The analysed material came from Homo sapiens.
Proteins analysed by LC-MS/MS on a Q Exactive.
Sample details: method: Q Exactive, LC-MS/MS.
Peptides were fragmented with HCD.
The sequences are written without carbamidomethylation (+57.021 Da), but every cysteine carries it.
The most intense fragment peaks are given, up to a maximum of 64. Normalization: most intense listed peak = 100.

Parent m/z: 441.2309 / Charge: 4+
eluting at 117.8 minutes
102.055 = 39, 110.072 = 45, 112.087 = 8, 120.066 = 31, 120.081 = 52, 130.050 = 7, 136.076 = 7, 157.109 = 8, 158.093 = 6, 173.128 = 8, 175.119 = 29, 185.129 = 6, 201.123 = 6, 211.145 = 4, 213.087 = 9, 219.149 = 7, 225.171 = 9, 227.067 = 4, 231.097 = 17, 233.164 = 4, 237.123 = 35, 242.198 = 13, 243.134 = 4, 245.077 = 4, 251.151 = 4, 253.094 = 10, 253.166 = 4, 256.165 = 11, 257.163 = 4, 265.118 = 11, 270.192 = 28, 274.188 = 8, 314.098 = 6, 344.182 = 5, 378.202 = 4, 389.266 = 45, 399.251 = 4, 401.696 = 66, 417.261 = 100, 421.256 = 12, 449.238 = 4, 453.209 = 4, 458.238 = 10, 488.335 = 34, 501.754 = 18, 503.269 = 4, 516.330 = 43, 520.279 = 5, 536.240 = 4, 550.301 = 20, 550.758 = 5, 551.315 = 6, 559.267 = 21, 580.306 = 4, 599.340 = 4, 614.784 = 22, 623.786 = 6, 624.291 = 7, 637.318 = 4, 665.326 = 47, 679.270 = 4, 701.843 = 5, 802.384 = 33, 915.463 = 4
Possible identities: {"RLFVEDSIHDEFVR": 0.99}
Mods: none; Matched intensity: 78%; Bond coverage: 12 of 13; Observed mass: 1760.894 Da
Peak annotations: 102.055 = Imm-E, 110.072 = Imm-H, 112.087 = Imm-R-NH3, 120.081 = Imm-F, 157.109 = y1-H2O, 158.093 = y1-NH3, 173.128 = int SI-CO, 175.119 = y1, 201.123 = int SI, 227.067 = int ED-H2O, 242.198 = a2, 245.077 = int ED, 251.151 = int IH, 253.094 = int HD, 253.166 = b2-NH3, 257.163 = y2-NH3, 270.192 = b2, 274.188 = y2, 389.266 = a3, 399.251 = b3-H2O, 401.696 = y6 2+, 417.261 = b3, 421.256 = y3, 453.209 = int DSIH, 458.238 = y7 2+, 488.335 = a4, 501.754 = y8 2+, 516.330 = b4, 550.301 = y4, 550.758 = y9-NH3 2+, 559.267 = y9 2+, 614.784 = y10-H2O 2+, 623.786 = y10 2+, 624.291 = y10 2+ iso1, 665.326 = y5, 802.384 = y6, 915.463 = y7